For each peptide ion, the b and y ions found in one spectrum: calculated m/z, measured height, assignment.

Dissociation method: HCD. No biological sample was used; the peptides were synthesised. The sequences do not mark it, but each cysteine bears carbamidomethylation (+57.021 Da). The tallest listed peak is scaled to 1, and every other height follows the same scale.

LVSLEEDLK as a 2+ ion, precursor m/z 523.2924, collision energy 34
> mz 147.113 ab 0.514 label y(1)
> mz 213.160 ab 0.398 label b(2)
> mz 260.197 ab 0.302 label y(2)
> mz 300.192 ab 0.069 label b(3)
> mz 375.224 ab 0.068 label y(3)
> mz 504.266 ab 0.176 label y(4)
> mz 633.309 ab 0.236 label y(5)
> mz 746.393 ab 0.169 label y(6)
> mz 833.425 ab 1.000 label y(7)
> mz 932.494 ab 0.144 label y(8)

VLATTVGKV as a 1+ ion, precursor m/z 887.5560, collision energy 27
> mz 213.160 ab 0.156 label b(2)
> mz 246.181 ab 0.178 label y(2)
> mz 284.197 ab 0.233 label b(3)
> mz 303.203 ab 0.653 label y(3)
> mz 385.245 ab 0.172 label b(4)
> mz 402.271 ab 0.791 label y(4)
> mz 486.292 ab 0.758 label b(5)
> mz 503.319 ab 0.665 label y(5)
> mz 585.361 ab 1.000 label b(6)
> mz 604.366 ab 0.688 label y(6)
> mz 642.382 ab 0.461 label b(7)
> mz 675.404 ab 0.738 label y(7)
> mz 770.477 ab 0.871 label b(8)
> mz 788.488 ab 0.472 label y(8)

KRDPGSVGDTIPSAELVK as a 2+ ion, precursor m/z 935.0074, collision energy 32
> mz 147.113 ab 0.326 label y(1)
> mz 246.181 ab 0.391 label y(2)
> mz 285.203 ab 0.154 label b(2)
> mz 359.265 ab 0.331 label y(3)
> mz 400.230 ab 0.796 label b(3)
> mz 488.308 ab 0.154 label y(4)
> mz 507.254 ab 0.052 label b(10)^2
> mz 559.345 ab 0.096 label y(5)
> mz 563.796 ab 0.140 label b(11)^2
> mz 612.323 ab 0.050 label b(12)^2
> mz 655.839 ab 0.066 label b(13)^2
> mz 691.357 ab 0.125 label b(14)^2
> mz 740.405 ab 0.123 label b(7)
> mz 743.430 ab 0.851 label y(7)
> mz 755.878 ab 1.000 label b(15)^2
> mz 797.426 ab 0.106 label b(8)
> mz 812.420 ab 0.687 label b(16)^2
> mz 861.955 ab 0.571 label b(17)^2
> mz 870.960 ab 0.129 label y(17)^2
> mz 912.453 ab 0.565 label b(9)
> mz 957.562 ab 0.255 label y(9)
> mz 1013.501 ab 0.183 label b(10)
> mz 1126.585 ab 0.934 label b(11)
> mz 1129.610 ab 0.050 label y(11)
> mz 1381.707 ab 0.074 label b(14)
> mz 1469.785 ab 0.301 label y(15)
> mz 1510.750 ab 0.332 label b(15)
> mz 1623.834 ab 0.130 label b(16)

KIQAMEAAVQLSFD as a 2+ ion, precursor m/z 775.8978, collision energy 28
> mz 134.045 ab 0.076 label y(1)
> mz 242.186 ab 0.072 label b(2)
> mz 281.113 ab 0.864 label y(2)
> mz 368.145 ab 0.292 label y(3)
> mz 386.705 ab 0.046 label b(7)^2
> mz 422.223 ab 0.248 label b(8)^2
> mz 471.758 ab 0.430 label b(9)^2
> mz 481.229 ab 0.286 label y(4)
> mz 535.787 ab 0.353 label b(10)^2
> mz 572.323 ab 0.169 label b(5)
> mz 592.329 ab 0.270 label b(11)^2
> mz 609.288 ab 0.244 label y(5)
> mz 635.845 ab 0.236 label b(12)^2
> mz 701.365 ab 0.183 label b(6)
> mz 709.379 ab 0.134 label b(13)^2
> mz 772.402 ab 0.224 label b(7)
> mz 843.439 ab 0.784 label b(8)
> mz 850.430 ab 0.063 label y(8)
> mz 942.508 ab 1.000 label b(9)
> mz 1070.566 ab 0.656 label b(10)
> mz 1183.650 ab 0.401 label b(11)
> mz 1270.682 ab 0.218 label b(12)

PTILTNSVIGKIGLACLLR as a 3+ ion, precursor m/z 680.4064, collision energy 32
> mz 175.119 ab 0.258 label y(1)
> mz 199.108 ab 0.857 label b(2)
> mz 288.203 ab 0.075 label y(2)
> mz 312.192 ab 0.483 label b(3)
> mz 425.276 ab 0.162 label b(4)
> mz 522.323 ab 0.085 label y(9)^2
> mz 526.324 ab 0.052 label b(5)
> mz 550.834 ab 0.204 label y(10)^2
> mz 561.318 ab 0.157 label y(4)
> mz 607.376 ab 0.212 label y(11)^2
> mz 619.379 ab 0.060 label b(12)^2
> mz 632.355 ab 0.266 label y(5)
> mz 640.366 ab 0.076 label b(6)
> mz 656.910 ab 0.098 label y(12)^2
> mz 700.426 ab 0.189 label y(13)^2
> mz 727.398 ab 0.094 label b(7)
> mz 745.439 ab 0.136 label y(6)
> mz 757.448 ab 0.258 label y(14)^2
> mz 802.460 ab 1.000 label y(7)
> mz 807.972 ab 0.876 label y(15)^2
> mz 826.467 ab 0.081 label b(8)
> mz 864.514 ab 0.916 label y(16)^2
> mz 915.544 ab 0.560 label y(8)
> mz 921.056 ab 0.705 label y(17)^2
> mz 971.580 ab 0.465 label y(18)^2
> mz 996.572 ab 0.045 label b(10)
> mz 1043.639 ab 0.101 label y(9)
> mz 1100.661 ab 0.472 label y(10)
> mz 1213.745 ab 0.273 label y(11)

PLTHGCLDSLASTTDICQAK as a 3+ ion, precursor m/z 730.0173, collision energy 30
> mz 147.113 ab 0.274 label y(1)
> mz 211.144 ab 0.194 label b(2)
> mz 218.150 ab 0.130 label y(2)
> mz 346.208 ab 0.171 label y(3)
> mz 418.203 ab 0.096 label y(7)^2
> mz 447.711 ab 0.506 label b(8)^2
> mz 449.251 ab 0.065 label b(4)
> mz 468.726 ab 0.083 label y(8)^2
> mz 491.227 ab 1.000 label b(9)^2
> mz 506.239 ab 0.538 label y(4)
> mz 547.761 ab 0.262 label y(10)^2
> mz 547.769 ab 0.262 label b(10)^2
> mz 583.287 ab 0.230 label b(11)^2
> mz 619.323 ab 0.431 label y(5)
> mz 626.803 ab 0.076 label b(12)^2
> mz 734.350 ab 0.588 label y(6)
> mz 779.387 ab 0.142 label b(7)
> mz 785.364 ab 0.124 label b(15)^2
> mz 835.398 ab 0.652 label y(7)
> mz 894.414 ab 0.297 label b(8)
> mz 936.445 ab 0.424 label y(8)
> mz 981.446 ab 0.667 label b(9)
> mz 1023.478 ab 0.746 label y(9)
> mz 1094.515 ab 0.721 label y(10)
> mz 1094.530 ab 0.721 label b(10)
> mz 1165.567 ab 0.273 label b(11)

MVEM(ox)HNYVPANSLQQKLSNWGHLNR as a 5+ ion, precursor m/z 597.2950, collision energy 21
> mz 231.116 ab 0.031 label b(2)
> mz 379.652 ab 0.006 label b(6)^2
> mz 391.706 ab 0.004 label y(6)^2
> mz 402.246 ab 0.003 label y(3)
> mz 461.183 ab 0.156 label b(7)^2
> mz 510.717 ab 0.113 label b(8)^2
> mz 548.786 ab 0.005 label y(9)^2
> mz 559.244 ab 0.003 label b(9)^2
> mz 560.969 ab 0.005 label y(14)^3
> mz 596.326 ab 0.010 label y(5)
> mz 598.983 ab 0.024 label y(15)^3
> mz 612.833 ab 0.005 label y(10)^2
> mz 622.662 ab 0.024 label y(16)^3
> mz 655.013 ab 1.000 label y(17)^3
> mz 676.863 ab 0.007 label y(11)^2
> mz 688.036 ab 0.032 label y(18)^3
> mz 740.892 ab 0.012 label y(12)^2
> mz 840.950 ab 0.006 label y(14)^2
> mz 897.972 ab 0.010 label y(15)^2
> mz 921.359 ab 0.065 label b(7)
> mz 982.016 ab 0.005 label y(17)^2
> mz 983.481 ab 0.004 label y(8)
> mz 1020.428 ab 0.030 label b(8)

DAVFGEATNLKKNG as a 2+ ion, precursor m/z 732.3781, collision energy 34
> mz 187.071 ab 1.000 label b(2)
> mz 190.082 ab 0.078 label y(2)
> mz 286.140 ab 0.791 label b(3)
> mz 318.177 ab 0.246 label y(3)
> mz 423.246 ab 0.036 label y(8)^2
> mz 433.208 ab 0.042 label b(4)
> mz 446.272 ab 0.275 label y(4)
> mz 487.767 ab 0.045 label y(9)^2
> mz 490.230 ab 0.055 label b(5)
> mz 516.278 ab 0.153 label y(10)^2
> mz 559.356 ab 0.109 label y(5)
> mz 589.812 ab 0.369 label y(11)^2
> mz 619.272 ab 0.060 label b(6)
> mz 639.346 ab 0.105 label y(12)^2
> mz 673.399 ab 0.117 label y(6)
> mz 774.447 ab 0.179 label y(7)
> mz 845.484 ab 0.238 label y(8)
> mz 974.527 ab 0.095 label y(9)
> mz 1031.548 ab 0.456 label y(10)
> mz 1178.616 ab 0.380 label y(11)
> mz 1274.674 ab 0.024 label b(12)

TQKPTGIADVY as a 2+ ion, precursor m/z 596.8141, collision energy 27
> mz 182.081 ab 0.367 label y(1)
> mz 230.114 ab 0.273 label b(2)
> mz 281.150 ab 0.306 label y(2)
> mz 358.208 ab 0.043 label b(3)
> mz 363.711 ab 0.045 label b(7)^2
> mz 396.177 ab 0.012 label y(3)
> mz 399.229 ab 0.051 label b(8)^2
> mz 455.261 ab 0.009 label b(4)
> mz 456.743 ab 0.908 label b(9)^2
> mz 467.214 ab 0.022 label y(4)
> mz 506.277 ab 0.074 label b(10)^2
> mz 556.309 ab 0.036 label b(5)
> mz 613.330 ab 0.045 label b(6)
> mz 726.414 ab 0.188 label b(7)
> mz 797.452 ab 0.131 label b(8)
> mz 835.420 ab 0.077 label y(8)
> mz 912.479 ab 1.000 label b(9)
> mz 963.515 ab 0.194 label y(9)
> mz 1011.547 ab 0.194 label b(10)

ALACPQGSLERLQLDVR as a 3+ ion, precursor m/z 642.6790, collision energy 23
> mz 175.119 ab 0.006 label y(1)
> mz 185.128 ab 0.165 label b(2)
> mz 256.166 ab 0.086 label b(3)
> mz 274.187 ab 0.160 label y(2)
> mz 389.214 ab 0.009 label y(3)
> mz 416.196 ab 0.098 label b(4)
> mz 450.275 ab 0.004 label y(7)^2
> mz 502.298 ab 0.003 label y(4)
> mz 513.249 ab 0.004 label b(5)
> mz 514.796 ab 0.004 label y(8)^2
> mz 571.338 ab 0.006 label y(9)^2
> mz 614.854 ab 0.006 label y(10)^2
> mz 630.357 ab 0.003 label y(5)
> mz 641.308 ab 0.005 label b(6)
> mz 707.394 ab 0.020 label y(12)^2
> mz 712.869 ab 0.005 label b(13)^2
> mz 755.920 ab 1.000 label y(13)^2
> mz 769.411 ab 0.004 label b(14)^2
> mz 826.925 ab 0.032 label b(15)^2
> mz 835.936 ab 0.209 label y(14)^2
> mz 871.454 ab 0.448 label y(15)^2

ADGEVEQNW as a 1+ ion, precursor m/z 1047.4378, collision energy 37
> mz 187.071 ab 1.000 label b(2)
> mz 205.097 ab 0.205 label y(1)
> mz 244.093 ab 0.686 label b(3)
> mz 319.140 ab 0.147 label y(2)
> mz 373.135 ab 0.646 label b(4)
> mz 472.204 ab 0.137 label b(5)
> mz 601.246 ab 0.030 label b(6)

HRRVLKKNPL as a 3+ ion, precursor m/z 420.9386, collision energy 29
> mz 229.155 ab 0.900 label y(2)
> mz 406.274 ab 0.209 label y(7)^2
> mz 459.809 ab 0.303 label b(7)^2
> mz 516.831 ab 1.000 label b(8)^2

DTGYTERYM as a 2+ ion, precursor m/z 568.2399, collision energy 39
> mz 150.058 ab 0.100 label y(1)
> mz 217.082 ab 0.213 label b(2)
> mz 274.103 ab 0.044 label b(3)
> mz 313.122 ab 0.087 label y(2)
> mz 469.223 ab 0.269 label y(3)
> mz 598.265 ab 0.292 label y(4)
> mz 699.313 ab 1.000 label y(5)
> mz 823.358 ab 0.039 label b(7)
> mz 862.376 ab 0.271 label y(6)
> mz 919.398 ab 0.836 label y(7)
> mz 986.421 ab 0.016 label b(8)